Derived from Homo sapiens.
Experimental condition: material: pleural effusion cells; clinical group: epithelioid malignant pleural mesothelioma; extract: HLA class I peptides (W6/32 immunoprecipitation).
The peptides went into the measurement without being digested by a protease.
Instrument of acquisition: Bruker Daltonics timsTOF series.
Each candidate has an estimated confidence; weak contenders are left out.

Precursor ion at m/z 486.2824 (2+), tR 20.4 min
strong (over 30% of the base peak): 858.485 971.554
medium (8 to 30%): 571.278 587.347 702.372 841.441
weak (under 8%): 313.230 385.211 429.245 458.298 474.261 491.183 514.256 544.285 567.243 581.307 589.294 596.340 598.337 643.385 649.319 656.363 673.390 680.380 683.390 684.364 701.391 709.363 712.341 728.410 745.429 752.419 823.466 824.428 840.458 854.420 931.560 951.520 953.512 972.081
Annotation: 385.211 [b3], 458.298 [y4], 514.256 [b4], 571.278 [b5], 587.347 [y5], 656.363 [a6], 684.364 [b6], 702.372 [y6], 840.458 [b7], 841.441 [y7-17], 858.485 [y7], 971.554 [precursor]
Top candidate: LRDEGLRL (99%)
Precursor error: -5.9 ppm
Intensity explained: 72%
Cleavages seen: 7 of 7
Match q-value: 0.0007
Order not shown by the fragments: none